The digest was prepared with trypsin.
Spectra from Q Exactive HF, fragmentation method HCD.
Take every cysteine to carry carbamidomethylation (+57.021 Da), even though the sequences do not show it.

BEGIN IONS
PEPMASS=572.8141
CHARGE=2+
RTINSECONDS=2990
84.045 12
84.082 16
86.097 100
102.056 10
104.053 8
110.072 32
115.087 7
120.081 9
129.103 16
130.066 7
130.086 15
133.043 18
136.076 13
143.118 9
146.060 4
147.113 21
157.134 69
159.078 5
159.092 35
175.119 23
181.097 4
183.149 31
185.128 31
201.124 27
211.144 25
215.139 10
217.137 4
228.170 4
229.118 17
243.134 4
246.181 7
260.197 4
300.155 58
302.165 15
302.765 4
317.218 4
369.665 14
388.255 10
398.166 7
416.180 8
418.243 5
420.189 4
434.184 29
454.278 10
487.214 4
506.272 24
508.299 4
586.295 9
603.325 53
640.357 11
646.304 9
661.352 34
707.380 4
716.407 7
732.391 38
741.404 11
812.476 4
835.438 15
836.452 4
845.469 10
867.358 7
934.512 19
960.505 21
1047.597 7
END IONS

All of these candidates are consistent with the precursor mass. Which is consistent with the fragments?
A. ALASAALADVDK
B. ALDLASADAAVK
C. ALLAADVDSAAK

ALDLASADAAVK, choice B. Matched b and y ions per candidate: 3 for A, 10 for B and 3 for C.

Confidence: very strong
Ions assigned: 84.082 -> K-NH3 immonium, 86.097 -> L/I immonium, 129.103 -> y1-H2O, 130.086 -> y1-NH3, 147.113 -> y1, 157.134 -> a2, 185.128 -> b2, 228.170 -> y2-H2O, 246.181 -> y2, 300.155 -> b3, 317.218 -> y3, 388.255 -> y4, 661.352 -> y7, 732.391 -> y8, 845.469 -> y9, 960.505 -> y10